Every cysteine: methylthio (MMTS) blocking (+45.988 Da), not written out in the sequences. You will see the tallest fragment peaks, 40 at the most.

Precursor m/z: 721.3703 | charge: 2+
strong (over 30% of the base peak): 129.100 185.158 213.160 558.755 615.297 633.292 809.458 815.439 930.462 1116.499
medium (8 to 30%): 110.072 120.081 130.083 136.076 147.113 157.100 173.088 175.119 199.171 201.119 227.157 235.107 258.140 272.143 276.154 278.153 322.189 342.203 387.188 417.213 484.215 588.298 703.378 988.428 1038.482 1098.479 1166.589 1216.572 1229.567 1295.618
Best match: LVIPDRDPMEEK (0.90)
Modifications: none
Molecular formula: C62H104N16O21S
Calculated mass: 1440.7283 Da
Intensity explained: 44%
Bond coverage: 5 of 11
Observed mass: 1440.726 Da
Fragment annotation: 1116.499 [y9]; 213.160 [b2]; 809.458 [b7]; 633.292 [y5]; 615.297 [y10^2]; 558.755 [y9^2]; 147.113 [y1]; 1166.589 [b10]; 276.154 [y2]; 1098.479 [y9-18]; 1295.618 [b11]; 387.188 [y3-18]; 484.215 [PDRD internal]

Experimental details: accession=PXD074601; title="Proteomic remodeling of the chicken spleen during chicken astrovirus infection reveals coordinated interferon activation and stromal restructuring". Source species: Gallus gallus. Experimental condition: strain: specific-pathogen-free White Leghorn; material: spleen; time: 4 days post-infection. enzyme=trypsin. Tandem mass spectra were obtained on Q Exactive.